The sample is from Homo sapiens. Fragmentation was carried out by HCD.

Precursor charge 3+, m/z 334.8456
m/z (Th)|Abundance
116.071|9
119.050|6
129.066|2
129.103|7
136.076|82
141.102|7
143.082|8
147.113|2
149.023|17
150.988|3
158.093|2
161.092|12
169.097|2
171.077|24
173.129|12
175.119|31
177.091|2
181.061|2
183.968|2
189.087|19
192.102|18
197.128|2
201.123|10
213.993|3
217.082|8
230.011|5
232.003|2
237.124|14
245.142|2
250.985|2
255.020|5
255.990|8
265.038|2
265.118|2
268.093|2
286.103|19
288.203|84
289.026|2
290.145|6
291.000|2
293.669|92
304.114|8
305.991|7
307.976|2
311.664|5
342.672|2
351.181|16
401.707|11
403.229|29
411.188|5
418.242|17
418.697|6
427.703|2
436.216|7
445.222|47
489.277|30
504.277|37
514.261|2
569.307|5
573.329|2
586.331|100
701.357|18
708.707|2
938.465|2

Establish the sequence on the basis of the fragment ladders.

The precursor, m/z 334.8456 with charge state 3+, has neutral mass 1001.515 Da.

y series, C-terminal residue first, counted from water plus a proton (19.018):
y1 175.119: +156.101 = R
y2 290.145: +115.026 = D
y3 418.242: +128.097 = K
y4 489.277: +71.035 = A
y5 586.331: +97.054 = P
y6 701.357: +115.026 = D
From: last y ion; to: whole peptide (MH+); difference: 301.17 = a gap that this step does not resolve

So far the sequence reads [301.17]DPAKDR, with masses in place of the unread parts.

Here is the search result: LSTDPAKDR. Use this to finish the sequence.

301.17 = LST (calculated 301.164)
Its calculated mass is 1001.514 Da, and the precursor gives 1001.515.

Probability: 99%
Fragment annotation:
mz,ion
141.102,int. PA-CO
158.093,y1-NH3
161.092,int. ST-CO
169.097,int. PA
171.077,int. ST-H2O
173.129,a2
175.119,y1
189.087,int. ST
201.123,b2
217.082,int. TD
245.142,y4(2+)
286.103,int. STD-H2O
290.145,y2
293.669,y5(2+)
304.114,int. STD
342.672,y6-NH3(2+)
351.181,y6(2+)
401.707,y7(2+)
418.242,y3
436.216,y8-H2O(2+)
445.222,y8(2+)
489.277,y4
569.307,y5-NH3
586.331,y5
701.357,y6